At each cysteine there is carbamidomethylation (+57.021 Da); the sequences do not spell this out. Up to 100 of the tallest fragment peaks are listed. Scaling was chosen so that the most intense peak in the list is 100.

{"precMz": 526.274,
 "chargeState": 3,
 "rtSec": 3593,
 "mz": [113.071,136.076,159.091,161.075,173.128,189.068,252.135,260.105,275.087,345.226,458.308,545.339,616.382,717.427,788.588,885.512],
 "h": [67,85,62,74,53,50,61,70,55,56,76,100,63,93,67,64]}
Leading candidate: GMMQLMPATASLVAR - 0.99
Mods: none | Elemental formula: C66H117N19O19S3 | Calculated monoisotopic mass: 1575.7935 Da | Backbone bonds with an ion: 7 of 14 | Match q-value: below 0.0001 | Protein: Soluble lytic murein transglycosylase SdpA (sdpA, A0A0H3C7P1) | Location: 554-568 | Organism: Caulobacter vibrioides
What each peak is:
  161.08 a(2)
  189.07 b(2)
  260.11 int MQ
  345.23 y(3)
  458.31 y(4)
  545.34 y(5)
  616.38 y(6)
  717.43 y(7)
  885.51 y(9)

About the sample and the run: The origin of the sample is Caulobacter vibrioides. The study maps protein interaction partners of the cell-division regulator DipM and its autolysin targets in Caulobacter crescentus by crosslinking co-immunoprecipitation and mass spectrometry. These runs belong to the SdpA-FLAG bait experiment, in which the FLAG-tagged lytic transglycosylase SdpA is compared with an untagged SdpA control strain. Proteins were proteolysed with trypsin. Setup: Q Exactive Plus, HCD.